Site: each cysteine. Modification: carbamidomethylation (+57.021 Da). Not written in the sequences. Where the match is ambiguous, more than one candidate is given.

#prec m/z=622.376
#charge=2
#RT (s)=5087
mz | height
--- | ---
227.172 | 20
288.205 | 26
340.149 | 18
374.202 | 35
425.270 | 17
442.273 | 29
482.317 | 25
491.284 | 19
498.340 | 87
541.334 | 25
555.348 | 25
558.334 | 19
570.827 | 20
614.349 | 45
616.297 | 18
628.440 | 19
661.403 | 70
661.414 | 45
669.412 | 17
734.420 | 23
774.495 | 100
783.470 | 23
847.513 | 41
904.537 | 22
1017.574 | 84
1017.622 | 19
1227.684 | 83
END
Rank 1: LLNELYPLLR (confidence 99%)
PTMs: none; Chemical formula: C59H98N14O15; Calculated mass: 1242.7336 Da; Share of listed intensity explained: 40%; Bonds covered: 5 of 9; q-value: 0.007; Precursor neutral mass: 1242.737 Da; Residues the ladder does not order: N3-E4, P7-L8, L9-R10
Explained peaks:
y2: 288.205
y4: 498.340
y5: 661.403
y6: 774.495
y8: 1017.574
b2: 227.172

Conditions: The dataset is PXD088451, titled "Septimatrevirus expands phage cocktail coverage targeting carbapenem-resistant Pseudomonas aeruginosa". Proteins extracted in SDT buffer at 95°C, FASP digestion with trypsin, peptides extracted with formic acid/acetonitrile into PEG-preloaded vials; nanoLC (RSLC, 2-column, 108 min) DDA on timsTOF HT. Digested with trypsin. The experiment used timsTOF HT as its mass spectrometer.